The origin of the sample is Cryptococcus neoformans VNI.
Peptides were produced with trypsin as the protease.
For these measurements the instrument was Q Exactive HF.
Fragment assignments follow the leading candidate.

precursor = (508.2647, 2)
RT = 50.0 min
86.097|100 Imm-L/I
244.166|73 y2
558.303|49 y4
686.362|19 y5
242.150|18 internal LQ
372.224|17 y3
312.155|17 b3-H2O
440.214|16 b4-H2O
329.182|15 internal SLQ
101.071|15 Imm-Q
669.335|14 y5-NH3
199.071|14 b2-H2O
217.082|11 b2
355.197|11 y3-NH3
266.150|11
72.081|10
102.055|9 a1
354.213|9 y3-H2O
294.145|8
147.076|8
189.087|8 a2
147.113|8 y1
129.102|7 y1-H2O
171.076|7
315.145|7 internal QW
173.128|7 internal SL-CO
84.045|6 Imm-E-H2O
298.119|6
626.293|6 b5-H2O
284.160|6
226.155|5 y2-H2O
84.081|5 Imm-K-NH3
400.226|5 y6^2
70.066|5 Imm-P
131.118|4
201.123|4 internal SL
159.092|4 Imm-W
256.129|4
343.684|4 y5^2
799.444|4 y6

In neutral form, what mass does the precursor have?
The neutral mass is 1014.515 Da, from (m/z − 1.00728) × 2.

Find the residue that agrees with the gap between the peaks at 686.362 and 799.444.
The residue matching the gap of 113.082 is leucine or isoleucine (L/I), residue mass 113.084.

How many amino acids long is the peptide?
8 residues.

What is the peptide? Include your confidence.
ESLQWQPK
Estimated confidence: confident

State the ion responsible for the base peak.
The peak at m/z 86.097 belongs to Imm-L/I, i.e. the immonium ion of leucine or isoleucine.

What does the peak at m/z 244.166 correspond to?
m/z 244.166 corresponds to y2, i.e. the last 2 residues (PK), charge 1+.

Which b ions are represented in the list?
b2.